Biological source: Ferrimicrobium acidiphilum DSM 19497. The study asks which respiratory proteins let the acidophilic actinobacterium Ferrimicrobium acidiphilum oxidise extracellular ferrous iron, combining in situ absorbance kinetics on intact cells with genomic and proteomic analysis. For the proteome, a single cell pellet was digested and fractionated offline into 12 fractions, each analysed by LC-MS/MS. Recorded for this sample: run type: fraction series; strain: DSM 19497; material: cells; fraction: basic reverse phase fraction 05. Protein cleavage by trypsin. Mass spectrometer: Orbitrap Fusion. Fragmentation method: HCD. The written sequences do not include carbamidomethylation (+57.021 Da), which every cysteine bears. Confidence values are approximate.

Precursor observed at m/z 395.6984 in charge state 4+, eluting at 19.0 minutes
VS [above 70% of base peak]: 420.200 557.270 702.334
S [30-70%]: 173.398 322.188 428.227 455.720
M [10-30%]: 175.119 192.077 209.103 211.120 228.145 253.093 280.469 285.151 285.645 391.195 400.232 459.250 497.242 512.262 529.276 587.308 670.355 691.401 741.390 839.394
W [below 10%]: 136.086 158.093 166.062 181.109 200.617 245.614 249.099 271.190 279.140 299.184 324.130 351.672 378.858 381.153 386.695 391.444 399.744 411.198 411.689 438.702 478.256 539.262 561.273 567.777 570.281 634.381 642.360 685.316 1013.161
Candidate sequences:
  ARAEELAHDQHFR (0.99)
Mods: none | Monoisotopic mass: 1578.7651 Da | Precursor mass error: -0.4 ppm | Bonds covered: 11 of 12 | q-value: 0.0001 | Protein's organism: Ferrimicrobium acidiphilum | Precursor neutral mass: 1578.764 Da | Order not shown by the fragments: A1-R2
Annotation: 158.093 is y1-NH3; 175.119 is y1; 181.109 is int AH-CO; 209.103 is int AH; 211.120 is b2-NH3; 228.145 is b2; 253.093 is int HD; 271.190 is a3; 279.140 is b5^2+; 280.469 is y6^3+; 285.645 is y4-NH3^2+; 299.184 is b3; 322.188 is y2; 324.130 is int AHD; 351.672 is y5^2+; 381.153 is int HDQ; 391.195 is precursor-H2O^4+; 391.444 is precursor-NH3^4+; 400.232 is a4; 411.198 is b4-NH3; 411.689 is y6-NH3^2+; 420.200 is y6^2+; 428.227 is b4; 455.720 is y7^2+; 459.250 is y3; 497.242 is b9^2+; 512.262 is y8^2+; 529.276 is a5; 539.262 is b5-H2O; 557.270 is b5; 561.273 is b10^2+; 567.777 is y9-H2O^2+; 570.281 is y4-NH3; 587.308 is y4; 642.360 is a6; 670.355 is b6; 702.334 is y5; 741.390 is b7; 839.394 is y6